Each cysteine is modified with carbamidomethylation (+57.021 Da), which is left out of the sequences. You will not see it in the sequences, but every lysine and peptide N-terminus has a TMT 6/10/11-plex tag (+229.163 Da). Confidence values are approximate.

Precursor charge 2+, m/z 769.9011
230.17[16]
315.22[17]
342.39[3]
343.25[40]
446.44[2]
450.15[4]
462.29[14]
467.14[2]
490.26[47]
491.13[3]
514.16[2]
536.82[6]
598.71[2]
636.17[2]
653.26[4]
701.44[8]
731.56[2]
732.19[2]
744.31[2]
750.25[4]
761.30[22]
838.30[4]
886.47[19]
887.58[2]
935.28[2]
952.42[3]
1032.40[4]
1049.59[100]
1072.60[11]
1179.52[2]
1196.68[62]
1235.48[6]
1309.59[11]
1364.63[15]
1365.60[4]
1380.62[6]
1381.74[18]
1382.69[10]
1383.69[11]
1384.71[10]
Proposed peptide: LFPNANWYER (99%)
Precursor mass error: -0.3 ppm
Bond coverage: 8 of 9
Taxon: Escherichia coli
Peak identities: 315.22 a1, 343.25 b1, 450.15 y3-17, 462.29 a2, 467.14 y3, 490.26 b2, 491.13 b2 M+1, 598.71 y9^2+, 636.17 y4-17, 653.26 y4, 701.44 b4, 750.25 y5-17, 838.30 y6, 886.47 b6, 887.58 b6 M+1, 952.42 y7, 1032.40 y8-17, 1049.59 y8, 1072.60 b7, 1179.52 y9-17, 1196.68 y9, 1235.48 b8, 1364.63 b9, 1365.60 b9 M+1

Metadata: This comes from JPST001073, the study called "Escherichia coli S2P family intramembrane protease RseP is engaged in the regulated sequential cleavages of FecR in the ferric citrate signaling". Source species: Escherichia coli. Experimental condition: strain: K-12 ΔrseA ΔrseP (KK377); material: cells; extract: membrane fraction; medium: L broth with 0.4% glucose, 1 mM IPTG, 1 mM cAMP; time: mid-log phase; method: TMT 6-plex, SPS-MS3, Orbitrap Fusion Lumos, CID ion trap MS2; tmt channels: RseP wild type and RseP(E23Q) mutant, 3 replicates each. The enzyme used for digestion was trypsin. Low-resolution MS/MS; allow 0.5 m/z on fragment masses.